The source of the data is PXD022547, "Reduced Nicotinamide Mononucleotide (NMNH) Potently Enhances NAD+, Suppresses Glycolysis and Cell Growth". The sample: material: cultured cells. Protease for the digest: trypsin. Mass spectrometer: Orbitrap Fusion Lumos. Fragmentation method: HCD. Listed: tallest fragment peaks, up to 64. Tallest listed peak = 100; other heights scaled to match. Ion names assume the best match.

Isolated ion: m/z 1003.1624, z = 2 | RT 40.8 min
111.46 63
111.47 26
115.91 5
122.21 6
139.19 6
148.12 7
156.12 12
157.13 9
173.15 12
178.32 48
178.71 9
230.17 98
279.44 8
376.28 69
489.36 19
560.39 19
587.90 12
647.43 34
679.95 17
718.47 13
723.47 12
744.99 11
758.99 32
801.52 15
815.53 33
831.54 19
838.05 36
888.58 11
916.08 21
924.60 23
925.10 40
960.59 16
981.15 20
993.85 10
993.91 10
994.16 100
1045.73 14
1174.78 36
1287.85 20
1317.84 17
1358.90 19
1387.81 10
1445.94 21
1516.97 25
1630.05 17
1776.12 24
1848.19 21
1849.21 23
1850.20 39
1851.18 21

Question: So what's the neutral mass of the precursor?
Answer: The m/z less the proton mass (1.00728), all multiplied by 2, is 2004.310 Da.

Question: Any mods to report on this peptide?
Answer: Yes, a TMT 6/10/11-plex tag on the N-terminus, a TMT 6/10/11-plex tag on K2, a TMT 6/10/11-plex tag on K3 and a TMT 6/10/11-plex tag on K10.

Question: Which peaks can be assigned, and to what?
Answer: 376.28 (y1), 489.36 (y2), 560.39 (y3), 647.43 (y4), 718.47 (y5), 831.54 (y6), 960.59 (y7), 1317.84 (y8), 838.05 (y9^2), 1045.73 (b3), 1174.78 (b4), 1287.85 (b5), 1358.90 (b6), 679.95 (b6^2), 1445.94 (b7), 723.47 (b7^2), 1516.97 (b8), 758.99 (b8^2), 1630.05 (b9), 815.53 (b9^2), 994.16 (precursor-H2O^2), 230.17 (tag ion)

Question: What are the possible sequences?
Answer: (tmt)-TK(tmt)K(tmt)ELASALK(tmt)
Reliability: 0.99

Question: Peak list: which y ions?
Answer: y1, y2, y3, y4, y5, y6, y7, y8 and y9.

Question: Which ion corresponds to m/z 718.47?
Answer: That peak, m/z 718.47, is y5: the last 5 residues (ASALK), charge 1+.